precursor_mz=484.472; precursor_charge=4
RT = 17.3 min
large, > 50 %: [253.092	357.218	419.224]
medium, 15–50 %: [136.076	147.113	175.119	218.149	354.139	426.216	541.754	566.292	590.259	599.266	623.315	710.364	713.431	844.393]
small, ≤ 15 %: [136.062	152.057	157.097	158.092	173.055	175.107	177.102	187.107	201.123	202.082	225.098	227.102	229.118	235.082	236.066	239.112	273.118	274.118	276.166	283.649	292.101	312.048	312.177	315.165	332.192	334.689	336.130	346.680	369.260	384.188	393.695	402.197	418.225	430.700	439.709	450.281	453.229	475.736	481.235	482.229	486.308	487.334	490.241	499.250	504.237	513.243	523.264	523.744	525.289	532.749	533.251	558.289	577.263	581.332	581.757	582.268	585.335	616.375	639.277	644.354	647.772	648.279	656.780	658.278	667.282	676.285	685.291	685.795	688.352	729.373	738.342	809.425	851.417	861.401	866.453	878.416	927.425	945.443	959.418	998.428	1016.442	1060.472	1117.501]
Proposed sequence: DHTPRPSSFGDDGFSNAK [high]
Molecular formula: C82H119N25O30
Calculated monoisotopic mass: 1933.8555 Da
Share of listed intensity explained: 46%
Bonds covered: 12 of 17
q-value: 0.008
Protein: DEAD-box RNA helicase-like protein (CCNA_01546, A0A0H3C896)
Location: 596-613
Measured neutral mass: 1933.859 Da
Order taken from the database: D1-H2, P4-S8
Fragment matches:
147.113 y1
173.055 int. GD
201.123 y2-17
202.082 int. SN
218.149 y2
225.098 a2
235.082 b2-18
239.112 int. HT
253.092 b2
273.118 int. SNA
283.649 y5(2+)
315.165 y3-17
332.192 y3
336.130 b3-18
354.139 b3
402.197 y4-17
419.224 y4
430.700 b8-18(2+)
439.709 b8(2+)
504.237 b9-18(2+)
513.243 b9(2+)
532.749 b10-18(2+)
533.251 b10-18(2+) M+1
541.754 b10(2+)
566.292 y5
599.266 b11(2+)
623.315 y6
647.772 b12-18(2+)
648.279 b12-18(2+) M+1
656.780 b12(2+)
676.285 b13-18(2+)
685.291 b13(2+)
738.342 y7
878.416 b8

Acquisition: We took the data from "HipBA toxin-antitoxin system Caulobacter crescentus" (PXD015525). Sample: Caulobacter vibrioides NA1000. The study examines three hipBA toxin-antitoxin modules in Caulobacter crescentus and their role in antibiotic persistence and phosphorylation of aminoacyl-tRNA synthetases. These runs are an initial phosphoproteome of unstressed wild-type NA1000 in exponential growth, analysed as strong cation exchange fractions enriched for phosphopeptides. Recorded for this sample: strain: NA1000; material: cells; genotype: wild type; time: exponential phase; medium: PYE; extract: SCX fraction, IMAC phosphopeptide enrichment. Digest: trypsin. The instrument in this experiment was Q Exactive; ions were fragmented by HCD.